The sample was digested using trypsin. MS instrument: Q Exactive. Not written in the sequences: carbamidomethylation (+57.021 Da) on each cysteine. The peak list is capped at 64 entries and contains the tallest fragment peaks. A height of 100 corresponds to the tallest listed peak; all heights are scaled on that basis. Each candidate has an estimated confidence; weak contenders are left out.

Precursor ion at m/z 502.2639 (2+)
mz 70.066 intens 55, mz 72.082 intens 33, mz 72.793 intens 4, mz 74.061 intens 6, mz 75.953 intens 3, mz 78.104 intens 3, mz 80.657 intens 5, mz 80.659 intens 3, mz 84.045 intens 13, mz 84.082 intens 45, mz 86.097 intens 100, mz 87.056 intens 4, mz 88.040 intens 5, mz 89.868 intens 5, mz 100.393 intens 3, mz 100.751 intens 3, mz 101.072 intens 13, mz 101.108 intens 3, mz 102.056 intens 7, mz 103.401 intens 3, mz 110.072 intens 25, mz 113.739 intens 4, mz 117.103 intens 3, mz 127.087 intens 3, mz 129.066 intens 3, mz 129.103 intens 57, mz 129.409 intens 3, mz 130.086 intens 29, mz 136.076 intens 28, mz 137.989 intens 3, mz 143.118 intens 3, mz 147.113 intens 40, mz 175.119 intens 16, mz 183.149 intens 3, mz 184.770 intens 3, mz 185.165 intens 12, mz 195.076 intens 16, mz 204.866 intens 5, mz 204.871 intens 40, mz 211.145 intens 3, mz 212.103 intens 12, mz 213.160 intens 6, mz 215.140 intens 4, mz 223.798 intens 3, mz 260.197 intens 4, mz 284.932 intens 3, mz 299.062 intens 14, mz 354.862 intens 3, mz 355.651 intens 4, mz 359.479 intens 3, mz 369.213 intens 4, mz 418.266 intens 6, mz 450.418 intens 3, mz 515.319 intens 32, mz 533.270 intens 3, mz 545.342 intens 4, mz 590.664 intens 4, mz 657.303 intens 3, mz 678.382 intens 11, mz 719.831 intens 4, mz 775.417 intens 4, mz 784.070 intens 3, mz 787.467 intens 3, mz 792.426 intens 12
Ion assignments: y(1) (147.113), y(2) (260.197), y(4) (418.266), y(5) (515.319), y(6) (678.382), y(7) (792.426), b(2) (212.103), y(1)-18 (129.103), y(1)-17 (130.086), b(2)-17 (195.076), a(1) (87.056), internal PSAI (369.213), immonium P (70.066), immonium K-17 (84.082), immonium L/I (86.097), immonium K (101.108), immonium Y (136.076)
Candidate: NPNYPSAIK
Posterior probability: 0.99
Could also be: none
Modifications: none; Monoisotopic mass: 1002.5134 Da; Precursor error: -0.2 ppm; Intensity explained: 60%; Cleavages seen: 6 of 8; Measured neutral mass: 1002.513 Da; Residues whose order the peaks leave open: N1-P2, S6-A7